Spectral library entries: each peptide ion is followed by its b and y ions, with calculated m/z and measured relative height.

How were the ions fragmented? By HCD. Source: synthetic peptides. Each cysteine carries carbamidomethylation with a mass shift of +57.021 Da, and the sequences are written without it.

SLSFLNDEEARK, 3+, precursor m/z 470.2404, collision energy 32
147.113 21 y(1)
201.123 50 b(2)
288.155 6 b(3)
303.214 5 y(2)
316.672 1 y(5)++
374.185 3 y(6)++
374.251 18 y(3)
431.207 25 y(7)++
487.749 58 y(8)++
503.294 25 y(4)
561.283 24 y(9)++
604.799 60 y(10)++
632.336 33 y(5)
661.341 1 y(11)++
747.363 47 y(6)
861.406 100 y(7)
974.490 55 y(8)

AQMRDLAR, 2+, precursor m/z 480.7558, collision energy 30
175.119 96 y(1)
200.103 49 b(2)
246.156 8 y(2)
315.688 3 y(5)++
359.240 100 y(3)
381.208 45 y(6)++
474.267 23 y(4)
487.245 5 b(4)
602.271 81 b(5)
715.356 20 b(6)
761.409 4 y(6)
786.393 60 b(7)

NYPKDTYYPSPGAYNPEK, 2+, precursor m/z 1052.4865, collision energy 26
147.113 1 y(1)
278.114 4 b(2)
373.208 18 y(3)
375.166 3 b(3)
487.251 6 y(4)
618.288 5 b(5)
650.314 4 y(5)
719.336 3 b(6)
865.407 3 y(15)++
875.426 13 y(8)
882.399 7 b(7)
913.933 100 y(16)++
962.458 3 y(9)
979.434 1 b(17)++
995.465 6 y(17)++
1045.463 13 b(8)
1059.510 52 y(10)
1222.574 21 y(11)
1229.547 4 b(10)
1385.637 8 y(12)
1454.659 5 b(13)
1486.685 7 y(13)
1601.712 9 y(14)
1617.722 3 b(14)
1729.807 3 y(15)
1731.765 6 b(15)
1826.859 5 y(16)

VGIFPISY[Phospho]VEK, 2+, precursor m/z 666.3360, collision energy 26
147.113 1 y(1)
157.097 2 b(2)
270.181 35 b(3)
417.250 10 b(4)
458.215 17 y(7)++
514.302 1 b(5)
531.749 37 y(8)++
588.291 2 y(9)++
616.802 1 y(10)++
618.253 1 y(4)
705.286 6 y(5)
818.370 5 y(6)
915.422 100 y(7)
1062.491 26 y(8)
1175.575 1 y(9)
1232.596 3 y(10)

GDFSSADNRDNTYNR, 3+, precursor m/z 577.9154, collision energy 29
173.056 4 b(2)
175.119 1 y(1)
320.124 4 b(3)
407.156 2 b(4)
452.225 1 y(3)
469.726 1 y(7)++
526.747 21 y(8)++
553.273 1 y(4)
584.260 12 y(9)++
619.779 24 y(10)++
663.295 78 y(11)++
667.316 2 y(5)
706.811 100 y(12)++
780.345 26 y(13)++

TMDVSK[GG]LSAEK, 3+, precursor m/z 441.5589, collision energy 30
147.113 45 y(1)
233.095 31 b(2)
276.155 33 y(2)
347.193 25 y(3)
348.122 45 b(3)
395.227 6 y(6)++
434.225 100 y(4)
438.743 25 y(7)++
445.226 5 b(7)++
447.191 9 b(4)
488.277 8 y(8)++
534.223 3 b(5)
545.791 7 y(9)++
547.309 81 y(5)
611.311 3 y(10)++
776.361 2 b(6)
789.446 15 y(6)
876.479 66 y(7)
975.547 6 y(8)
1090.574 5 y(9)

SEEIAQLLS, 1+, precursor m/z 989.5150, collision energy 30
217.082 37 b(2)
219.134 4 y(2)
346.124 100 b(3)
459.209 57 b(4)
460.277 6 y(4)
530.246 38 b(5)
658.304 42 b(6)
771.388 39 b(7)
884.472 5 b(8)

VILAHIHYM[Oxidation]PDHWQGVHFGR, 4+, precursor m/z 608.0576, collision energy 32
175.119 18 y(1)
213.160 59 b(2)
232.140 7 y(2)
258.638 13 y(4)++
379.209 15 y(3)
493.751 14 y(8)++
516.268 27 y(4)
562.281 37 y(9)++
594.935 6 y(14)+++
615.336 7 y(5)
632.630 9 y(15)+++
668.321 27 y(11)++
672.358 48 y(6)
678.316 28 y(16)+++
701.995 49 y(17)+++
739.690 100 y(18)+++
741.838 16 y(12)++
777.385 18 y(19)+++
800.416 35 y(7)
815.403 67 b(13)++
823.370 25 y(13)++
891.900 66 y(14)++
948.442 18 y(15)++
986.495 32 y(8)
1123.554 8 y(9)
1335.634 11 y(11)

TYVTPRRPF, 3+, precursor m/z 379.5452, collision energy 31
263.139 8 y(2)
265.118 4 b(2)
336.701 8 y(5)++
387.224 13 y(6)++
419.240 2 y(3)
436.759 100 y(7)++
518.290 81 y(8)++
672.394 2 y(5)

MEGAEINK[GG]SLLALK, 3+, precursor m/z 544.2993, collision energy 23
147.113 5 y(1)
260.197 4 y(2)
261.090 27 b(2)
318.112 2 b(3)
331.234 6 y(3)
389.149 1 b(4)
443.790 4 y(7)++
444.318 5 y(4)
494.232 2 b(8)++
500.811 6 y(8)++
518.192 5 b(5)
557.353 5 y(9)++
621.874 5 y(10)++
631.276 3 b(6)
644.434 17 y(6)
650.832 1 b(11)++
657.393 5 y(11)++
685.904 100 y(12)++
745.319 1 b(7)
750.425 54 y(13)++
886.572 3 y(7)
1000.615 5 y(8)
1113.699 1 y(9)

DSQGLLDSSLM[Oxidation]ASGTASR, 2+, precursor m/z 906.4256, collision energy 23
175.119 10 y(1)
262.151 20 y(2)
331.125 5 b(3)
333.188 25 y(3)
388.146 30 b(4)
434.236 10 y(4)
491.257 45 y(5)
501.230 65 b(5)
578.289 40 y(6)
614.314 50 b(6)
649.326 45 y(7)
729.341 25 b(7)
741.367 15 y(15)++
796.362 45 y(8)
805.396 30 y(16)++
816.373 15 b(8)
848.912 5 y(17)++
903.405 10 b(9)
909.446 30 y(9)
996.478 30 y(10)
1016.490 5 b(10)
1083.510 55 y(11)
1163.525 15 b(11)
1198.537 100 y(12)
1234.562 15 b(12)
1311.621 70 y(13)
1321.594 10 b(13)
1481.726 15 y(15)

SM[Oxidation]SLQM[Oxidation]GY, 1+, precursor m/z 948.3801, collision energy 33
182.081 15 y(1)
235.075 100 b(2)
239.103 39 y(2)
322.107 93 b(3)
386.138 56 y(3)
435.191 21 b(4)
514.197 34 y(4)
563.249 28 b(5)

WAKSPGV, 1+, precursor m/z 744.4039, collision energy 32
175.108 2 y(2)
258.124 13 b(2)
272.160 36 y(3)
359.193 24 y(4)
386.219 27 b(3)
473.251 100 b(4)
487.287 17 y(5)
558.325 4 y(6)
570.303 3 b(5)
627.325 2 b(6)